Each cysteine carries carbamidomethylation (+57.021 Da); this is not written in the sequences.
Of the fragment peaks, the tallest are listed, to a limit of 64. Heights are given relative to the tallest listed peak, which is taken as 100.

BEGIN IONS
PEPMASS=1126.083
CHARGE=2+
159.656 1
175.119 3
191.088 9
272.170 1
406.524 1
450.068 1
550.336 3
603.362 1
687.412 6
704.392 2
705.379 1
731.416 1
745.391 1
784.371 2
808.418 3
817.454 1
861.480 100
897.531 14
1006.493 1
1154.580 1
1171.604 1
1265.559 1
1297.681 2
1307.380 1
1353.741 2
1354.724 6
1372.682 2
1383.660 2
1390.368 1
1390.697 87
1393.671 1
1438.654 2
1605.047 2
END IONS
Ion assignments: none
First choice: not identified
Neutral mass: 2250.151 Da

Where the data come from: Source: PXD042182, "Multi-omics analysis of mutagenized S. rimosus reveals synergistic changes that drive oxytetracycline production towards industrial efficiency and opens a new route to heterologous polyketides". Organism: Streptomyces rimosus subsp. rimosus. Sample conditions: material: cells. Digestion was done with trypsin. What were the spectra measured on? Q Exactive HF. Fragments with a clear isotope pattern were recalculated as singly charged ions.